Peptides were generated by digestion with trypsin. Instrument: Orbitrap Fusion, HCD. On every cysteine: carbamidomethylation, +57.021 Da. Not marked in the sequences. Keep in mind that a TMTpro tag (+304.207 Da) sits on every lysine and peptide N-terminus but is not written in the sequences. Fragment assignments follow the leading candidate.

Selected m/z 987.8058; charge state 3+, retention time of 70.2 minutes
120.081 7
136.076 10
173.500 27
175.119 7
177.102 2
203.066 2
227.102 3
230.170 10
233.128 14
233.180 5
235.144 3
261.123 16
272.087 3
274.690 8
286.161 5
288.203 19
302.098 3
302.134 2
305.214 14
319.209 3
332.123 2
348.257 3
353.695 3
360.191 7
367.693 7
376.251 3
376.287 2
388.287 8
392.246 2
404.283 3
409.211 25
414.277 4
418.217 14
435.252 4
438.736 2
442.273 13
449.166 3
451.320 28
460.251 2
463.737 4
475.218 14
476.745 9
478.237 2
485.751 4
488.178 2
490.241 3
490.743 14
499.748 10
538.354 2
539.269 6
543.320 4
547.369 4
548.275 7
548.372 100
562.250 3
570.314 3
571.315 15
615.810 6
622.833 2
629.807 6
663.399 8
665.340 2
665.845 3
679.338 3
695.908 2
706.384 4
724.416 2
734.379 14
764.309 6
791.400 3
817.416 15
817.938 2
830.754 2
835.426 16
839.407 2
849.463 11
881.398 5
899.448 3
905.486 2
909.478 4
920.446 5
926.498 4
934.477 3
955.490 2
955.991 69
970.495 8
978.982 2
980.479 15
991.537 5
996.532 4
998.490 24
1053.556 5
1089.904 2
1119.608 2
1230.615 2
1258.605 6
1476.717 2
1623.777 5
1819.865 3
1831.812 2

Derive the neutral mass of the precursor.
From (m/z − 1.00728) × 3 we get 2960.396 Da.

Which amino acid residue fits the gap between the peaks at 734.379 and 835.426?
It works out to 101.047, which fits threonine (T) (residue mass 101.048).

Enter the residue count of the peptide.
Its length is 20 residues.

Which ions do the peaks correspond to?
451.320 is y1, 548.372 is y2, 274.690 is y2++, 663.399 is y3, 849.463 is y5, 996.532 is y6, 1053.556 is y7, 442.273 is b1, 571.315 is b2, 286.161 is b2++, 734.379 is b3, 367.693 is b3++, 835.426 is b4, 418.217 is b4++, 998.490 is b5, 499.748 is b5++, 548.275 is b6++, 1258.605 is b7, 629.807 is b7++, 679.338 is b8++, 881.398 is b12++, 817.416 is b4-H2O, 409.211 is b4-H2O++, 980.479 is b5-H2O, 490.743 is b5-H2O++, 539.269 is b6-H2O++, 414.277 is a1, 543.320 is a2, 706.384 is a3, 970.495 is a5, 1230.615 is a7, 203.066 is DS internal, 233.128 is YP-CO internal, 261.123 is YP internal, 302.098 is GED internal, 302.134 is VDS internal, 360.191 is PYV internal, 449.166 is FGED internal, 475.218 is PYVD internal, 562.250 is PYVDS internal, 120.081 is immonium F, 136.076 is immonium Y, 305.214 is cleaved tag

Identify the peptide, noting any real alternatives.
HEYTYPYVDSSDFGFGEDPK
Match probability: 99%

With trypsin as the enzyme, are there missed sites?
None were missed.

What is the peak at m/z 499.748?
For m/z 499.748, the assignment is b5++: the first 5 residues (HEYTY), charge 2+.

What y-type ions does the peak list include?
y1, y2, y3, y5, y6 and y7.